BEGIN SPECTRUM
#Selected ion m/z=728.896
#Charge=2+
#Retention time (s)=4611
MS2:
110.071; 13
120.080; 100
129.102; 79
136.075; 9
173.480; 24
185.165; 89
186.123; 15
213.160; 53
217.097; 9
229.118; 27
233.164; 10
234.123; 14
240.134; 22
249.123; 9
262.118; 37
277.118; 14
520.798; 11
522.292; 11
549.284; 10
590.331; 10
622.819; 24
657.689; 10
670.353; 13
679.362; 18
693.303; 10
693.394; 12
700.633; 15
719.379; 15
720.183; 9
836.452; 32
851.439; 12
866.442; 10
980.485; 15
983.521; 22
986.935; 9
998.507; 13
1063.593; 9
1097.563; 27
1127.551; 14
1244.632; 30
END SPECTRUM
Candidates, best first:
1) VLFNFGKEKFEV, probability 0.99
PTMs: none; Elemental formula: C71H105N15O18; Explained intensity: 63%; Cleavages seen: 8 of 11; Protein: Deoxyuridine 5'-triphosphate nucleotidohydrolase, mitochondrial (DUT, P33316); Protein positions: 200-211; Taxon: Homo sapiens; Neutral mass: 1455.777 Da; Order taken from the database: G6-E8, F10-E11
Fragment annotation: {"immonium F": 120.080, "a2": 185.165, "internal GK": 186.123, "b2": 213.160, "y2-H2O": 229.118, "internal FN-CO": 234.123, "internal FE-CO": 249.123, "internal FN": 262.118, "internal FE": 277.118, "y4": 522.292, "y9++": 549.284, "y10++": 622.819, "b11++": 670.353, "y11++": 679.362, "y7": 836.452, "y8": 983.521, "b9": 1063.593, "y9": 1097.563, "y10": 1244.632}

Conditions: The sample was prepared from Homo sapiens. Sample conditions: run type: fraction series; strain: SK-N-MC expressing HLA-A*02:01; material: cells; health: Ewing sarcoma; treatment: interferon gamma; dose: 100 IU/mL; time: 24 h; extract: HLA class I peptides (bb7.2 immunoprecipitation); fraction: 3. No protease was added before measurement. Spectra from Orbitrap Fusion, fragmentation method HCD.